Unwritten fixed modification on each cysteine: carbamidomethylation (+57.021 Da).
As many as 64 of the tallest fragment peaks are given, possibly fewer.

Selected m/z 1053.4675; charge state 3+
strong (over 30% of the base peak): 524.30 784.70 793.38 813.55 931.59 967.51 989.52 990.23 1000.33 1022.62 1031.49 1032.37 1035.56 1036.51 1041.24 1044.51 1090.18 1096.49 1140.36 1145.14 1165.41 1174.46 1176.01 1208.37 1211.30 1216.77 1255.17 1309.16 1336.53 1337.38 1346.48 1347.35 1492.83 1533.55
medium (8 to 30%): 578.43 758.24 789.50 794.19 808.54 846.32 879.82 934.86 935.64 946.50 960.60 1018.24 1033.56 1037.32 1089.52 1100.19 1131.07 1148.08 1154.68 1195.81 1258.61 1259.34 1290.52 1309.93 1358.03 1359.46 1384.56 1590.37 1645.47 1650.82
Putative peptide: APNAIGW[Oxidation]SFTTQNEGPEM[Oxidation]DISSPDFVCR
Match confidence: 0.35
Other candidates: none in contention
Matched peaks: b6 524.30, y6 793.38, y6 iso1 794.19, y14++ or b8 813.55, y16++ 934.86, b9 960.60, y8 967.51, b20++ 1096.49, y19++ 1100.19, b21-H2O++ 1131.07, b21++ 1140.36, b12 1290.52, y23++ 1346.48, b27++ 1492.83, b14 1533.55

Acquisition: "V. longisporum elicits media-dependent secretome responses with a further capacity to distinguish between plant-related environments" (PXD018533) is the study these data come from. The sample under study is from Verticillium longisporum. Conditions of this sample: strain: Vl43; material: culture supernatant (exoproteome); medium: simulated xylem medium; time: 4 days in test medium after 4 days pre-culture. Cleavage enzyme: trypsin. Acquisition: CID on LTQ Orbitrap Velos. Fragments were measured at unit resolution, so match them within 0.5 m/z.